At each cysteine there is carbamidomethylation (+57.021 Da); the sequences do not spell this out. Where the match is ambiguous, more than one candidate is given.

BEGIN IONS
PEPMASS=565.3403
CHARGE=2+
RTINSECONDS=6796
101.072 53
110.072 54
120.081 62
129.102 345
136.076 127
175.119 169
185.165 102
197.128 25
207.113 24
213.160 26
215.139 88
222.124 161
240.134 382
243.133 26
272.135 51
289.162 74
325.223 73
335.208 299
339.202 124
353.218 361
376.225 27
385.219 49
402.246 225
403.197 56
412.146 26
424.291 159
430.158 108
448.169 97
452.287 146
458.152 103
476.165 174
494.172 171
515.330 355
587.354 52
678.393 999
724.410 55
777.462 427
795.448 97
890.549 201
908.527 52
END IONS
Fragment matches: 678.393 -> y5; 777.462 -> y6; 240.134 -> b2; 353.218 -> b3; 515.330 -> y4; 335.208 -> b3-H2O; 402.246 -> y3; 890.549 -> y7; 175.119 -> y1; 222.124 -> b2-H2O; 424.291 -> a4; 452.287 -> b4; 136.076 -> immonium Y; 185.165 -> int. LV-CO; 289.162 -> y2; 325.223 -> a3; 101.072 -> immonium Q; 272.135 -> y2-NH3; 385.219 -> y3-NH3; 376.225 -> int. LVY; 213.160 -> int. LV
Proposed sequence: [Gln->pyro-Glu]-QKLVYILNR
Estimated confidence: 99%
Formula: C53H88N14O13; Calculated monoisotopic mass: 1128.6655 Da; Explained intensity: 72%; Protein match: Splicing factor 3B subunit 3 (SF3B3, Q15393); Residues: 138-146; Organism: Homo sapiens; Observed mass: 1128.666 Da

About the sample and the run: Sample species: Homo sapiens. The sample: material: peripheral blood mononuclear cells; treatment: inflammatory stimulation plus dexamethasone; extract: nuclear proteins; method: Q Exactive LC-MS/MS. Digestion of the proteins employed trypsin. The technique used to fragment the peptides was HCD.